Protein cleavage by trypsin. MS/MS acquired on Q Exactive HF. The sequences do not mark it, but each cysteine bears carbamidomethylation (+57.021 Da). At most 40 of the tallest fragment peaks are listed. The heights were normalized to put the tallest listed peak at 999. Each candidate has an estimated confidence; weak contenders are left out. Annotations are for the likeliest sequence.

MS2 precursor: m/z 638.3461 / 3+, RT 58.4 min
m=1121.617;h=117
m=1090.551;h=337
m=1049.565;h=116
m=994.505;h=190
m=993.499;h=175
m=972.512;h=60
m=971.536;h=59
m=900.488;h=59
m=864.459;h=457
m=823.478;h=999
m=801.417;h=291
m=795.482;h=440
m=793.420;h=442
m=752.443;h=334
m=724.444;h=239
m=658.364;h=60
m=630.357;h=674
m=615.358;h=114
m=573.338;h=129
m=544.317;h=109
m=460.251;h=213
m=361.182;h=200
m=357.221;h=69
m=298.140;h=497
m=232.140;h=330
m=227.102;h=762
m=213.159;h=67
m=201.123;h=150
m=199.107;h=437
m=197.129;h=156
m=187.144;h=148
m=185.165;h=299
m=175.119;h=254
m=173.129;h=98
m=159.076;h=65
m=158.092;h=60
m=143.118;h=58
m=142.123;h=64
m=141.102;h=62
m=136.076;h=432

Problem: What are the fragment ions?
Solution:
y1 175.119
y2 232.140
y3 361.182
y4 460.251
y5 573.338
y6 630.357
y7 793.420
y8 864.459
y9 993.499
y10 1090.551
b2 201.123
b3 357.221
b8 752.443
b9 823.478
b11 1049.565
y1-NH3 158.092
a2 173.129
a8 724.444
a9 795.482
int. LV-CO 185.165
int. PE-CO 199.107
int. LV 213.159
int. PE 227.102
int. APE 298.140
Imm-Y 136.076
y9+i 994.505

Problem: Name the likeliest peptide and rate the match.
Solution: SIRPAGGLAPEAYGLVEGR (0.99)

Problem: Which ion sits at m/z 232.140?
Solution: mz=232.140; ion=y2; description=the last 2 residues (GR), charge 1+

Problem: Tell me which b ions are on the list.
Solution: b2, b3, b8, b9 and b11.